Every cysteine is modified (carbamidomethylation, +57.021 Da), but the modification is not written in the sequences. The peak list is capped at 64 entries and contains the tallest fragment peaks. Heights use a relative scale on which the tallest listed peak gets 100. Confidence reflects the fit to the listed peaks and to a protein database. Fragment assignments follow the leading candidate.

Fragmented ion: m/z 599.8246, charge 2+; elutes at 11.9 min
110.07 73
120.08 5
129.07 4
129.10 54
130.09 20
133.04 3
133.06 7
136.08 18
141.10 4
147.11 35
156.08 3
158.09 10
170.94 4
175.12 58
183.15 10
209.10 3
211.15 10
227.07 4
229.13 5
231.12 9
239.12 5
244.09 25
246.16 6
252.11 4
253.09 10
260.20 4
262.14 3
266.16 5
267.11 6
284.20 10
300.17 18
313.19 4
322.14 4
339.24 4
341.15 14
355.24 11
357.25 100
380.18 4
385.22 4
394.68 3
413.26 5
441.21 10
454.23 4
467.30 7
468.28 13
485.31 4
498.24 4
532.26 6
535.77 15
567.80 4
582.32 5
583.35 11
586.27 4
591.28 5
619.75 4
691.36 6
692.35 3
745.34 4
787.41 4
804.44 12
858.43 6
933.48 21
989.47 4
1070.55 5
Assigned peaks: {"y1 +R": 175.12, "y2 +A": 246.16, "y6": 691.36, "y7 +I": 804.44, "y8 +E": 933.48, "y9 +H": 1070.55, "y9 2+": 535.77, "b2 +KH": 266.16, "y1-NH3": 158.09, "y2-NH3": 229.13, "y7-NH3": 787.41, "immonium H": 110.07}
Assignment: KHEISMQVAR
Probability correct: 99%
Modifications: none
Chemical formula: C50H87N17O15S
Calculated mass: 1197.6288 Da
Mass error: +4.9 ppm
Matched intensity: 29%
Backbone bonds with an ion: 6 of 9
Protein: 1-acyl-sn-glycerol-3-phosphate acyltransferase delta (AGPAT4, Q9NRZ5)
Position in protein: 184-193
Organism: Homo sapiens
Neutral mass: 1197.635 Da
Stretches of unproven order: S5-V8

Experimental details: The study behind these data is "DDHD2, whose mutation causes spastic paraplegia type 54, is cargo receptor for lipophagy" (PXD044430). Material from Homo sapiens was analysed. The sample: strain: 293T; material: cell lysate; genotype: FLAG-DDHD2 overexpression; treatment: oleic acid; extract: anti-FLAG immunoprecipitation. Enzyme used for proteolysis: trypsin. Spectra from Orbitrap Fusion Lumos, fragmentation method HCD.